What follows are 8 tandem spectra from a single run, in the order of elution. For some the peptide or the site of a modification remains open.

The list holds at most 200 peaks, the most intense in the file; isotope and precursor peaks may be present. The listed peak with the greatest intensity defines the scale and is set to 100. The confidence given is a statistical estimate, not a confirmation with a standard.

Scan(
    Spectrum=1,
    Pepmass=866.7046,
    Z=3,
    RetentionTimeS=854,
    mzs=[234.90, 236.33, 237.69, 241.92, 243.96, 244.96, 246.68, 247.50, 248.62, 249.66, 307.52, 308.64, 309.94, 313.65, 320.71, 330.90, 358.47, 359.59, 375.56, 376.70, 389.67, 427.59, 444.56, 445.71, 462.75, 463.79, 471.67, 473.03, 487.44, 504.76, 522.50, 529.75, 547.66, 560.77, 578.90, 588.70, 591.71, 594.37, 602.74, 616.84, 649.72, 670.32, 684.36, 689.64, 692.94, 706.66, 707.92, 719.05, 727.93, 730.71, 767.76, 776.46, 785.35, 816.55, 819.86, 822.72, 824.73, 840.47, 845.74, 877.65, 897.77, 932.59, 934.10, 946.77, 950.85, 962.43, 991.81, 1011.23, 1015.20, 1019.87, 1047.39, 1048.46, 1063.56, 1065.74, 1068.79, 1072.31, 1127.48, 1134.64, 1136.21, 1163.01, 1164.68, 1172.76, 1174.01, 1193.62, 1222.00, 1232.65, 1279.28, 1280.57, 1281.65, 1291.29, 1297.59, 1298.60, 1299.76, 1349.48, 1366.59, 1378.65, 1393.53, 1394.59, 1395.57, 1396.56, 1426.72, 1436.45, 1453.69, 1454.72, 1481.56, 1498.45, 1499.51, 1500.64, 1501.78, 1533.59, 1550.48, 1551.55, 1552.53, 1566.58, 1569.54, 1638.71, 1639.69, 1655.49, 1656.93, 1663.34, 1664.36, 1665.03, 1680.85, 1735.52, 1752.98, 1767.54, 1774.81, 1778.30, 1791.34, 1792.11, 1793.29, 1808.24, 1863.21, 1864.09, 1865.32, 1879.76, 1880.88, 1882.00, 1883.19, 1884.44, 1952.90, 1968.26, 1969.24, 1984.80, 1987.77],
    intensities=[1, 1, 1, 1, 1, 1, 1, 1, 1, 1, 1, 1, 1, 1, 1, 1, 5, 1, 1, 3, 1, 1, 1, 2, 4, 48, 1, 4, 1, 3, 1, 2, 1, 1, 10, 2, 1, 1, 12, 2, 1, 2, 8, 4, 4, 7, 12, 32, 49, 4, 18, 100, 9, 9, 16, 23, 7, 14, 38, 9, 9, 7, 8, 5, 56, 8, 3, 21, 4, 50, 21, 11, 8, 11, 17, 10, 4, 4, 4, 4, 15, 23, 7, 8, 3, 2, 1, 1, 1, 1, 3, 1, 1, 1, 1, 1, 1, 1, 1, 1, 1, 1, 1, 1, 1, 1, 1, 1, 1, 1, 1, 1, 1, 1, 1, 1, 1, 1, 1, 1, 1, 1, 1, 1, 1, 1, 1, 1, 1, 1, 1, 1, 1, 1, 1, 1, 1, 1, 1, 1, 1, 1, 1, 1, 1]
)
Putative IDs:
* [TMT6plex]-QNGSNDSDRYS[Phospho]DNEEDSK[TMT6plex] [probable]
* [TMT6plex]-QNGSNDSDRY[Phospho]SDNEEDSK[TMT6plex] [unlikely]
Positional isomers that this scan does not fully resolve.
Explained intensity: 43%
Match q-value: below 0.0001
Protein match: Lamina-associated polypeptide 2, isoforms beta/gamma (TMPO, P42167)
Species: Homo sapiens
Fragment assignments for the first candidate:
  358.47 b1
  359.59 b1 isotope
  376.70 y1
  463.79 y2
  588.70 a4
  602.74 b9++
  730.71 b5
  767.76 b11++ or y10-H2O++
  785.35 y11-H3PO4++
  819.86 y5-NH3
  845.74 b6
  877.65 y12++
  897.77 b14-H3PO4++
  946.77 b14++
  950.85 y6
  1011.23 b15++
  1015.20 y16-H3PO4++
  1019.87 b16-H3PO4++
  1065.74 y7
  1068.79 b16++
  1072.31 y17-H3PO4++
  1134.64 y8-H3PO4
  1232.65 y8

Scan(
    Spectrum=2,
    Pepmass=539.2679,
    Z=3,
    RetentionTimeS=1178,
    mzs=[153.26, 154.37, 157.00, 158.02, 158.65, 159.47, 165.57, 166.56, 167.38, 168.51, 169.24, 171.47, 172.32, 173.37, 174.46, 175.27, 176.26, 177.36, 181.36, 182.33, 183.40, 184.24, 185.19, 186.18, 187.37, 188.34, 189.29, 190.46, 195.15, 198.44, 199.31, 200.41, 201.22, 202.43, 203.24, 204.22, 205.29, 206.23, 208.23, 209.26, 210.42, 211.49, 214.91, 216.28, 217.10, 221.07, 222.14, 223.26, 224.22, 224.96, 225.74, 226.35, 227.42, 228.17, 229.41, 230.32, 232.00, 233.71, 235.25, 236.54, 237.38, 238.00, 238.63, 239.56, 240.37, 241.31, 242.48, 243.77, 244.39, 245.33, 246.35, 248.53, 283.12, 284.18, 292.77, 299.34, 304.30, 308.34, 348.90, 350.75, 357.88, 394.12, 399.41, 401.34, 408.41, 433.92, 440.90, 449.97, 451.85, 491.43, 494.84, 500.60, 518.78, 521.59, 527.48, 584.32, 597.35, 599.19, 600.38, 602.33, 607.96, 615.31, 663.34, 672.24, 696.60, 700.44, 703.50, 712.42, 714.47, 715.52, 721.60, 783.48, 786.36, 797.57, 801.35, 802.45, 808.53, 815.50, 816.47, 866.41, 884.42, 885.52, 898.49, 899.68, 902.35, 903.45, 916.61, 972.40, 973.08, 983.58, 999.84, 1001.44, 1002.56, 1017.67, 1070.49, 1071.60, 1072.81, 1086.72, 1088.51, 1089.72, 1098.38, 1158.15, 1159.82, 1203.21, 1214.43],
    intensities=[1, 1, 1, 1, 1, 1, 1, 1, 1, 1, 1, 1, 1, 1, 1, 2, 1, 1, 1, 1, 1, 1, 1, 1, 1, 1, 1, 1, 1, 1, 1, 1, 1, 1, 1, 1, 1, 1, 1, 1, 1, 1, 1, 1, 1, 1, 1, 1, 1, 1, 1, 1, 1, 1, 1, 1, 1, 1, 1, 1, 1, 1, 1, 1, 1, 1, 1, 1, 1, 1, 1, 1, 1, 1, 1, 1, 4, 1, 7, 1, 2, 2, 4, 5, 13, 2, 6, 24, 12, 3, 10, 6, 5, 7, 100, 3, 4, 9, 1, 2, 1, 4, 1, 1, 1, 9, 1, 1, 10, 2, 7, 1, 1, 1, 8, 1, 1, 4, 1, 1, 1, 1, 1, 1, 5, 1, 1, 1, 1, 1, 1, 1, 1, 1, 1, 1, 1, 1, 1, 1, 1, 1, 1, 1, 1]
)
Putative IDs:
* [TMT6plex]-NALSVTTTS[Phospho]QER [possible]
* [TMT6plex]-NALSVTTT[Phospho]SQER [unlikely]
* [TMT6plex]-NALSVTT[Phospho]TSQER [unlikely]
Positional isomers that this scan does not fully resolve.
Protein match: Transcription factor HIVEP2 (HIVEP2, P31629)
Species: Homo sapiens
Fragment assignments for the first candidate:
  304.30 y2
  357.88 b5++
  399.41 b6-H2O++
  401.34 y6++
  408.41 b6++
  449.97 b7-H2O++
  451.85 y7++
  597.35 b4-H2O
  599.19 y4
  600.38 y4 isotope
  615.31 b4
  700.44 y5
  714.47 b5
  715.52 b5 isotope
  721.60 b11++
  801.35 y6
  802.45 y6 isotope
  815.50 b6
  816.47 b6 isotope
  902.35 y7

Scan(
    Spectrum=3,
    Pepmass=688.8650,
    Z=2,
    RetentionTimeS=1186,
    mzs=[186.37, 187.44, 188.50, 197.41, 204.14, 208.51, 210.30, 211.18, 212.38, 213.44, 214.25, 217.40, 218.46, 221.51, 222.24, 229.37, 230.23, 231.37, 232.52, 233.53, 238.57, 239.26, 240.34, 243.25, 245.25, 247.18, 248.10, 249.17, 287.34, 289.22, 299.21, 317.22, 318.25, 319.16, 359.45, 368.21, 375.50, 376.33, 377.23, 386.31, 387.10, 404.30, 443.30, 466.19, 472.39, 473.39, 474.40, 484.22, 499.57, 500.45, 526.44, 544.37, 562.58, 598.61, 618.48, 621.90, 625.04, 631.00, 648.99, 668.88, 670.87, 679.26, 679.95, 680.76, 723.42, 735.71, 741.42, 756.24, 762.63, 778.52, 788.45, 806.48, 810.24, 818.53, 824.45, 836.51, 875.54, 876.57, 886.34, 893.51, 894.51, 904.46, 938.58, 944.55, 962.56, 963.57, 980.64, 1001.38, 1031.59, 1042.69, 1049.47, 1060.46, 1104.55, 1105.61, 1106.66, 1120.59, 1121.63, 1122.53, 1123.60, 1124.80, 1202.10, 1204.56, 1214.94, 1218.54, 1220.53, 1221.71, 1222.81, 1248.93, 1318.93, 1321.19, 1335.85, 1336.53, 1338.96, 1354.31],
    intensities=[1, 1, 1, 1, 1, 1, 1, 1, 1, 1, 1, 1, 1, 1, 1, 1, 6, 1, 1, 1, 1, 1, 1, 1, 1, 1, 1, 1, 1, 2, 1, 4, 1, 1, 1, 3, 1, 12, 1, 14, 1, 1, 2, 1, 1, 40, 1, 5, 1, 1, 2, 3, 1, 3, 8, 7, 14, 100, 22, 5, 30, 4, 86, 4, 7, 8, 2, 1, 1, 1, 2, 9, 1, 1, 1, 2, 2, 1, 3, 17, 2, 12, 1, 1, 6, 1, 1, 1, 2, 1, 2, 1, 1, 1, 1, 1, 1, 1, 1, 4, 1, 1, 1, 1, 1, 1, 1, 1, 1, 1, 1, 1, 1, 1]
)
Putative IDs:
* [TMT6plex]-SS[Phospho]GTVYPK[TMT6plex] [probable]
Explained intensity: 50%
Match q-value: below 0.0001
Protein match: CD2-associated protein (CD2AP, Q9Y5K6)
Species: Homo sapiens
Fragment assignments:
  317.22 b1
  368.21 y4++
  376.33 y1
  377.23 y1 isotope
  386.31 b2-H3PO4
  443.30 b3-H3PO4
  473.39 y2
  474.40 y2 isotope
  484.22 b2
  544.37 b4-H3PO4
  618.48 y3-H2O
  679.95 prec-H2O++
  723.42 b5-H2O
  741.42 b5
  806.48 b6-H3PO4
  836.51 y5
  875.54 y6-H2O
  886.34 b6-H2O
  893.51 y6
  894.51 y6 isotope
  904.46 b6
  962.56 y7-H3PO4
  963.57 y7-H3PO4 isotope

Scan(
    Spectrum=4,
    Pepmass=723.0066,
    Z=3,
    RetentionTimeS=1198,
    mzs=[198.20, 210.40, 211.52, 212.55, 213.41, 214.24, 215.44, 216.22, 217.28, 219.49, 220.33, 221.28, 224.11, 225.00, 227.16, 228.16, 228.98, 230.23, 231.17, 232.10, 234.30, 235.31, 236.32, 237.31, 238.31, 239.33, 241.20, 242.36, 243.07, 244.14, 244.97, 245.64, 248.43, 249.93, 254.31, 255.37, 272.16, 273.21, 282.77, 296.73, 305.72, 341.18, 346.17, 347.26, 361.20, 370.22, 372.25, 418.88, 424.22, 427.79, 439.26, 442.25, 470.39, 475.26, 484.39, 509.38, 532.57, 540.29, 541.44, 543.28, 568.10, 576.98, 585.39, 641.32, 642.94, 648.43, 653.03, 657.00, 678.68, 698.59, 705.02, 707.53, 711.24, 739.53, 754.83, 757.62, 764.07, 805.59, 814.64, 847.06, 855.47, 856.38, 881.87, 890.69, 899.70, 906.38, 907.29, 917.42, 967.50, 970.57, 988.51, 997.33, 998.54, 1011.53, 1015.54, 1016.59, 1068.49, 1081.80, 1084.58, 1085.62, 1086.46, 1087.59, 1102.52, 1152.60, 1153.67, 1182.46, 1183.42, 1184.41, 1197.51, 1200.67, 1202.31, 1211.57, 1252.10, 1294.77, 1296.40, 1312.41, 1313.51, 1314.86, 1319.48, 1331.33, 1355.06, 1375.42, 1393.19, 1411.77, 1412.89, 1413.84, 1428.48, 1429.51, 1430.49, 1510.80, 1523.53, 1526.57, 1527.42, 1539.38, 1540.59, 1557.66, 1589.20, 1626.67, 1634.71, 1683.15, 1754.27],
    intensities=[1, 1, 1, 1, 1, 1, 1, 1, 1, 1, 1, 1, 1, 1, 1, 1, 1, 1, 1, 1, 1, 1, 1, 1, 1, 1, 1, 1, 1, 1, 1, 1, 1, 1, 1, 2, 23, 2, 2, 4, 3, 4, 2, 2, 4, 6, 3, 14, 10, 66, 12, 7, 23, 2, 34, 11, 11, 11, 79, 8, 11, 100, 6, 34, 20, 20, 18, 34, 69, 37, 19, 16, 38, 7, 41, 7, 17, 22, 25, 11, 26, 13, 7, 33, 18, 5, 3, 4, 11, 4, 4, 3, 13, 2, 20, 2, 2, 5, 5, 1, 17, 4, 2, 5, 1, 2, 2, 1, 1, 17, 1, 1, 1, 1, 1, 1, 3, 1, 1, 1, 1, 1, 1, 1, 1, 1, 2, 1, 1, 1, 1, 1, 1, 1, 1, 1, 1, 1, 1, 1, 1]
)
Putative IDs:
* [TMT6plex]-AAHTEDINAC[Carbamidomethyl]TLTTS[Phospho]PR [confident]
Explained intensity: 70%
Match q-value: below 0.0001
Protein match: RAF proto-oncogene serine/threonine-protein kinase (RAF1, P04049)
Species: Homo sapiens
Fragment assignments:
  272.16 y2
  305.72 b4++
  341.18 y3-H3PO4
  370.22 b5++
  372.25 b2
  418.88 b6-H2O++
  427.79 b6++
  439.26 y3
  442.25 y4-H3PO4
  484.39 b7++
  509.38 b3
  532.57 b8-H2O++
  540.29 y4
  541.44 b8++
  543.28 y5-H3PO4
  568.10 b9-H2O++
  576.98 b9++
  641.32 y5
  657.00 b10++
  698.59 b11-H2O++
  707.53 b11++
  739.53 b5
  754.83 b12-H2O++ or y6
  757.62 y7-H3PO4
  764.07 b12++
  805.59 b13-H2O++
  814.64 b13++
  855.47 y7
  856.38 y7 isotope
  899.70 b15-H3PO4++
  917.42 y8-H3PO4
  967.50 b7
  998.54 y8-NH3
  1015.54 y8
  1016.59 y8 isotope
  1068.49 y9-H2O
  1081.80 b8
  1086.46 y9
  1087.59 y9 isotope
  1102.52 y10-H3PO4
  1152.60 b9
  1153.67 b9 isotope
  1200.67 y10
  1313.51 y11

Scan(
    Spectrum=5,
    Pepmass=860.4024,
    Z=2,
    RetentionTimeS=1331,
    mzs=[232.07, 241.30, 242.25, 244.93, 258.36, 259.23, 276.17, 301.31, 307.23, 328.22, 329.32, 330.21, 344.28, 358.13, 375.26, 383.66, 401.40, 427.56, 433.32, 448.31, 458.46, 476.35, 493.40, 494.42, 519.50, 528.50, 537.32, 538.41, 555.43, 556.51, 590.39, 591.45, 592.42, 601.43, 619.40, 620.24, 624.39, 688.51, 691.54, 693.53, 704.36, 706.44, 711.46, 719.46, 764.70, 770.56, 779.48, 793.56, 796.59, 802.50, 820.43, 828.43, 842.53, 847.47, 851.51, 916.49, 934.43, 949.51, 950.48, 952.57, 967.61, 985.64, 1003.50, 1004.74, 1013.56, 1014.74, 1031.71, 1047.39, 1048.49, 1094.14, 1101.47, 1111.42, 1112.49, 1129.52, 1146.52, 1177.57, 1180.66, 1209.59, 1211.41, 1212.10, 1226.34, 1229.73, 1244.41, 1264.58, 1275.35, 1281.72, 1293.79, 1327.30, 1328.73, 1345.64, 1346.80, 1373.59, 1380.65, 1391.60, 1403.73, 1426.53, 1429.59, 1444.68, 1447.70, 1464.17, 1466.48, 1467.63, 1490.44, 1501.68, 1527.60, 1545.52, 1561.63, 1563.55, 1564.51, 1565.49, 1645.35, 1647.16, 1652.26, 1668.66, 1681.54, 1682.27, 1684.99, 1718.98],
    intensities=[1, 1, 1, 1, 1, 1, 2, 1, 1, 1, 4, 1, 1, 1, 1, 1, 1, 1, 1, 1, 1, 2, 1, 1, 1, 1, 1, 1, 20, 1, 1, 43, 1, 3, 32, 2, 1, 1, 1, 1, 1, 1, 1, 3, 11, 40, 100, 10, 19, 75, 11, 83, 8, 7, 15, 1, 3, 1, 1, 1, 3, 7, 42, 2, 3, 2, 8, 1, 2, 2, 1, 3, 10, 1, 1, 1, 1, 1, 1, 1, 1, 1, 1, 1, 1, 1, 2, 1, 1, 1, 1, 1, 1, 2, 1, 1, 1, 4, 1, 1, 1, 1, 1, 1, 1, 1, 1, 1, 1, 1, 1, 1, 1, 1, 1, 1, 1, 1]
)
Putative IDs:
* [TMT6plex]-VFDQQSS[Phospho]PM[Oxidation]VTR [probable]
Explained intensity: 30%
Protein match: Phosphatidylinositol 3,4,5-trisphosphate 5-phosphatase 2 (INPPL1, O15357)
Species: Homo sapiens
Fragment assignments:
  329.32 b1
  476.35 b2
  591.45 b3
  592.42 b3 isotope
  601.43 y5-H2O
  619.40 y5
  620.24 y5 isotope
  719.46 b4
  847.47 b5
  851.51 prec-H2O++
  934.43 b6
  1003.50 b7-H3PO4
  1031.71 y9-H3PO4
  1111.42 y9-H2O
  1112.49 y9-NH3
  1293.79 y11-H3PO4
  1444.68 b10

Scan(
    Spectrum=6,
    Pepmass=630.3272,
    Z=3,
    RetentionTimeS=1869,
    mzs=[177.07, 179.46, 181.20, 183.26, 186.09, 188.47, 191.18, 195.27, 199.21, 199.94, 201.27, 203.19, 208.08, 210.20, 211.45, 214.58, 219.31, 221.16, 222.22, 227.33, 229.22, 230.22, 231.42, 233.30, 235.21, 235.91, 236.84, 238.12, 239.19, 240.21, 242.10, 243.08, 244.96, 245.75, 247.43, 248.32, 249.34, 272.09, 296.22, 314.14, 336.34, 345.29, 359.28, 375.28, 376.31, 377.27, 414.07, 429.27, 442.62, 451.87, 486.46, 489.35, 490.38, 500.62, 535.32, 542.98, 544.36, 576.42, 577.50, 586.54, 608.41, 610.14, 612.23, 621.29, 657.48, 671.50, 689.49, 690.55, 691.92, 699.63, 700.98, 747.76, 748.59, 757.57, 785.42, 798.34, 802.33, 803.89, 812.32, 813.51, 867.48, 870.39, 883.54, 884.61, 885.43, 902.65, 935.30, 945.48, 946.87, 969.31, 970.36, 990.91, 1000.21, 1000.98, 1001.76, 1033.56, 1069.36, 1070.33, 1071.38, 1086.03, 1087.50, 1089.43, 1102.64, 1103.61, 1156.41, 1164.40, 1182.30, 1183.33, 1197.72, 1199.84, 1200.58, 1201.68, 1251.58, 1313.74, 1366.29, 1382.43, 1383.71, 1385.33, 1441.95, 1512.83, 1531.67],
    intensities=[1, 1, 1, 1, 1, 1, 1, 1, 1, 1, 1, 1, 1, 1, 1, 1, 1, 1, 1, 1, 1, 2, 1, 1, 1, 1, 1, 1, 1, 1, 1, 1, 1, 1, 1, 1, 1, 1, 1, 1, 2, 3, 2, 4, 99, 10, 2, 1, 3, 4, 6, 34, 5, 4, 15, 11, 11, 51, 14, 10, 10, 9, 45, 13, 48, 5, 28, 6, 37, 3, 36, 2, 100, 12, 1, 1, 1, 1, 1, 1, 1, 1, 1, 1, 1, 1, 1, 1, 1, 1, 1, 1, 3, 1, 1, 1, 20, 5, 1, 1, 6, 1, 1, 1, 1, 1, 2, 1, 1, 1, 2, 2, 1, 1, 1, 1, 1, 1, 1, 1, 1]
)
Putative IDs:
* [TMT6plex]-QAS[Phospho]SDSDSILSLK[TMT6plex] [possible]
* [TMT6plex]-QASS[Phospho]DSDSILSLK[TMT6plex] [possible]
* [TMT6plex]-QASSDS[Phospho]DSILSLK[TMT6plex] [unlikely]
Positional isomers that this scan does not fully resolve.
Protein match: Adenomatous polyposis coli protein (APC, P25054)
Species: Homo sapiens
Fragment assignments for the first candidate:
  345.29 y4++
  376.31 y1
  377.27 y1 isotope
  451.87 b7-H3PO4++
  489.35 y2
  490.38 y2 isotope
  500.62 b7++
  535.32 b8-H2O++
  544.36 b8++
  576.42 y3
  577.50 y3 isotope
  608.41 b10-H3PO4++
  657.48 b10++
  671.50 y4-H2O
  689.49 y4
  690.55 y4 isotope
  691.92 b11-H2O++
  700.98 b11++
  748.59 b12-H2O++
  757.57 b12++ or y12-H2O++
  1069.36 b8-H2O
  1070.33 b8-H2O isotope
  1087.50 b8
  1200.58 b9
  1201.68 b9 isotope

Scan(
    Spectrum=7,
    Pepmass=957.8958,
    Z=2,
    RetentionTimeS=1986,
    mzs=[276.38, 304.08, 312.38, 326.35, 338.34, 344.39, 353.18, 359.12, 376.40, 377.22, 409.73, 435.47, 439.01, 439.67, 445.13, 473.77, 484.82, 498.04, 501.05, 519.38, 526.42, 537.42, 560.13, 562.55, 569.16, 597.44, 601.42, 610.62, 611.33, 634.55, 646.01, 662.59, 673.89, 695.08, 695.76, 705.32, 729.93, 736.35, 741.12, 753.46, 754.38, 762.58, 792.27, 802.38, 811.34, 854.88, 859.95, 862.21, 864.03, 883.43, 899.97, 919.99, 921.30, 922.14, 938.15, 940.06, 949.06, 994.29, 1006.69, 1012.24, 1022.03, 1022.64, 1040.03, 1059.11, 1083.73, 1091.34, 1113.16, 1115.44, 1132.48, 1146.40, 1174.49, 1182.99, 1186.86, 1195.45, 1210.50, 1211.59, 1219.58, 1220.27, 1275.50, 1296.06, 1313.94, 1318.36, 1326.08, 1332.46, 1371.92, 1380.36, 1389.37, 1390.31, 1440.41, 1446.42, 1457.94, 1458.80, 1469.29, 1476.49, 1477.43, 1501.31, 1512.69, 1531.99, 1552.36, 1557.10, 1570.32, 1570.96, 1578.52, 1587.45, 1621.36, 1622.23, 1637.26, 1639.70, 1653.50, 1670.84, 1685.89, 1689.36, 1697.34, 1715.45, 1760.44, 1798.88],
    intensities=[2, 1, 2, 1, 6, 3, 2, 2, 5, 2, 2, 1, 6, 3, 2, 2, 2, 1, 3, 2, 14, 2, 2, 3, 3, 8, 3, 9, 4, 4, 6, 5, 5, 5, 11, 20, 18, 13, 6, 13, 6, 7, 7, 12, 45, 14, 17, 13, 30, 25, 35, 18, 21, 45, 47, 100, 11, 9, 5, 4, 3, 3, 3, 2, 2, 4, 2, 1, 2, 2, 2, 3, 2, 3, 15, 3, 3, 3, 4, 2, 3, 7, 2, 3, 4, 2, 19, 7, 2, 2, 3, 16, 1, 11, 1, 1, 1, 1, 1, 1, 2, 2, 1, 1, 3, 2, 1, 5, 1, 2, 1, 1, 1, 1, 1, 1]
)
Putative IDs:
* [TMT6plex]-DSSWSETS[Phospho]EASYSGL [probable]
* [TMT6plex]-DSSWSET[Phospho]SEASYSGL [unlikely]
Positional isomers that this scan does not fully resolve.
Explained intensity: 20%
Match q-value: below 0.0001
Protein match: C-X-C chemokine receptor type 3 (CXCR3, P49682)
Species: Homo sapiens
Fragment assignments for the first candidate:
  439.01 y4
  526.42 y5
  597.44 y6
  705.32 b4
  792.27 b5
  921.30 b6
  949.06 prec-H2O++
  994.29 y9
  1091.34 b8-H3PO4
  1210.50 y11
  1211.59 y11 isotope
  1318.36 b9
  1389.37 b10
  1390.31 b10 isotope
  1476.49 b11
  1477.43 b11 isotope
  1639.70 b12

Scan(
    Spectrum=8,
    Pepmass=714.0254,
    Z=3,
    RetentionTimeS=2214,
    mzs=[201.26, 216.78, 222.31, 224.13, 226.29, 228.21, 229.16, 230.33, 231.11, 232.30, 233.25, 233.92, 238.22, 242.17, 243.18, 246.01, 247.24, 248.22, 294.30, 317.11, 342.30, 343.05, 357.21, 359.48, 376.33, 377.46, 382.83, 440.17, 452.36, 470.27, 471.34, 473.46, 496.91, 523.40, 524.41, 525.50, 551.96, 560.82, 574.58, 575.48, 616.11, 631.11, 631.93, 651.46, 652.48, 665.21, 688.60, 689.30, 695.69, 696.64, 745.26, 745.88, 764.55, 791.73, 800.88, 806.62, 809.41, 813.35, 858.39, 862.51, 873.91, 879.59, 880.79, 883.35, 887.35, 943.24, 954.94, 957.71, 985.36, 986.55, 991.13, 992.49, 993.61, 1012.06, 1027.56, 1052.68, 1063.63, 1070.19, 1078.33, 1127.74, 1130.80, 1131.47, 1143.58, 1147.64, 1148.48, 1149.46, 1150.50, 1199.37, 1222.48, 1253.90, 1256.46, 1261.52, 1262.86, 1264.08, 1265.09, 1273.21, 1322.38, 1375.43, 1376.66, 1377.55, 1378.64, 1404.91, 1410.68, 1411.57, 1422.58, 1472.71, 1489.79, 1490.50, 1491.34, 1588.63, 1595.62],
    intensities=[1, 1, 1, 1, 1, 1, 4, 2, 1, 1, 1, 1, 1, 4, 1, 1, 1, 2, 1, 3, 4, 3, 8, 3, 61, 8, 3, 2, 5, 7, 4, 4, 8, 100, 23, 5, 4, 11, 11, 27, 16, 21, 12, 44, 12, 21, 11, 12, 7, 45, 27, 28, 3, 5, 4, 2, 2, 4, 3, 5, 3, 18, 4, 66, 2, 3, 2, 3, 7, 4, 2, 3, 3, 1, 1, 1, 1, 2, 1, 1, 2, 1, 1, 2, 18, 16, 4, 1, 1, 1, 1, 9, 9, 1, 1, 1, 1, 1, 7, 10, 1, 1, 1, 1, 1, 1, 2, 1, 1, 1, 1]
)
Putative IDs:
* [TMT6plex]-LSS[Phospho]TDDGYIDLQFK[TMT6plex] [possible]
* [TMT6plex]-LS[Phospho]STDDGYIDLQFK[TMT6plex] [unlikely]
* [TMT6plex]-LSST[Phospho]DDGYIDLQFK[TMT6plex] [unlikely]
Positional isomers that this scan does not fully resolve.
Protein match: Transmembrane protein 230 (TMEM230, Q96A57)
Species: Homo sapiens
Fragment assignments for the first candidate:
  376.33 y1
  377.46 y1 isotope
  382.83 y4++
  496.91 y6++
  523.40 y2
  524.41 y2 isotope
  574.58 b8++
  631.11 b9++
  651.46 y3
  652.48 y3 isotope
  688.60 b10++
  696.64 b11-H3PO4++
  745.26 b11++
  764.55 y4
  809.41 b12++
  813.35 b5
  862.51 y5-NH3
  873.91 b13-H2O++
  879.59 y5
  883.35 b13++
  985.36 b7
  986.55 b7 isotope
  1148.48 b8
  1149.46 b8 isotope
  1261.52 b9
  1376.66 b10

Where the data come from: The origin of the sample is Homo sapiens. The study asks which protein expression and phosphorylation changes follow microtubule depolymerization by vincristine in G1-phase primary acute lymphoblastic leukemia cells. Elutriated G1 cells were treated with vehicle or vincristine for 12 h, with or without palbociclib pretreatment to block death induction, in biological triplicate and measured by TMT-multiplexed phosphoproteomics and total proteomics. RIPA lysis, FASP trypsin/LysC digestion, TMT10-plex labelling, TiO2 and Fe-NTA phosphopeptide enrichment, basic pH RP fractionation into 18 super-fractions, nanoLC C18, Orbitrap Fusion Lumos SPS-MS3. Sample details: strain: ALL-5 primary acute lymphoblastic leukemia cells; material: cells (G1 phase, elutriated); health: acute lymphoblastic leukemia; medium: Iscove's Modified Dulbecco's Medium with supplements; extract: phosphopeptide enriched (TiO2 and Fe-NTA). Proteins were subjected to digestion with trypsin. Instrument | Orbitrap Fusion Lumos. Fragment tolerance: 0.5 m/z.